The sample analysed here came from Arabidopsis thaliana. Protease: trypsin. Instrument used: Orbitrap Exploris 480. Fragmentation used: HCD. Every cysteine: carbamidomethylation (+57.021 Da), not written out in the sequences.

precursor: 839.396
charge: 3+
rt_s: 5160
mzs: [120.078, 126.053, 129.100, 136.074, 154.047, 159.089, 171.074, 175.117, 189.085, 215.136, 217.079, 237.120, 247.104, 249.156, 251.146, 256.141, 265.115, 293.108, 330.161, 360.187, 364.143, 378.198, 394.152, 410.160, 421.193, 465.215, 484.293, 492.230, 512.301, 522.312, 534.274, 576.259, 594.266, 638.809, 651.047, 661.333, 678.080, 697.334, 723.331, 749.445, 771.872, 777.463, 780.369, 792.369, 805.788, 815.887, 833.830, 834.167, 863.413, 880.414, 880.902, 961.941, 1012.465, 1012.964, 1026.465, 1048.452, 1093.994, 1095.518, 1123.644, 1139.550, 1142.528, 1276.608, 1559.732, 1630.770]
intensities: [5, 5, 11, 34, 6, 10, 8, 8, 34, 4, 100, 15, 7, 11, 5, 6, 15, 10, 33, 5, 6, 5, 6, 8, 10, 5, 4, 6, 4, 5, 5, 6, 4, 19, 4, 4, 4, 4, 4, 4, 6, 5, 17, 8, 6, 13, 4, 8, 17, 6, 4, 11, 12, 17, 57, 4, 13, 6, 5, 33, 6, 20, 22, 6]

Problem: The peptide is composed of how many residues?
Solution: 20 residues long.

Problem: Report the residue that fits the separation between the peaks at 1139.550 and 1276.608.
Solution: Peak-to-peak difference 137.058; matches histidine (H), residue mass 137.059.

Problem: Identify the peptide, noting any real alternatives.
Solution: SEIYTYEAPWHIYAMNWSVR
Probability: 0.99

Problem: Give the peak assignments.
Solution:
m/z 175.117: y1
m/z 661.333: y5
m/z 792.369: y6
m/z 863.413: y7
m/z 1026.465: y8
m/z 1139.550: y9
m/z 1276.608: y10
m/z 638.809: y10++
m/z 1559.732: y12
m/z 780.369: y12++
m/z 1630.770: y13
m/z 815.887: y13++
m/z 880.414: y14++
m/z 961.941: y15++
m/z 1012.465: y16++
m/z 1093.994: y17++
m/z 217.079: b2
m/z 330.161: b3
m/z 594.266: b5
m/z 723.331: y11-NH3++
m/z 576.259: b5-H2O
m/z 189.085: a2
m/z 237.120: internal YT-CO
m/z 247.104: internal YT-H2O
m/z 251.146: internal HI
m/z 265.115: internal YT
m/z 293.108: internal YE
m/z 360.187: internal IYT-H2O
m/z 364.143: internal YEA
m/z 378.198: internal IYT
m/z 421.193: internal PWH
m/z 492.230: internal APWH
m/z 534.274: internal PWHI
m/z 697.334: internal PWHIY
m/z 136.074: imm Y
m/z 159.089: imm W
m/z 1012.964: y16++ M+1

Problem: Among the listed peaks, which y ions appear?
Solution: y1, y5, y6, y7, y8, y9, y10, y12, y13, y14, y15, y16 and y17.

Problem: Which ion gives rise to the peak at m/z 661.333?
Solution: Assignment for m/z 661.333: y5, i.e. the last 5 residues (NWSVR), charge 1+.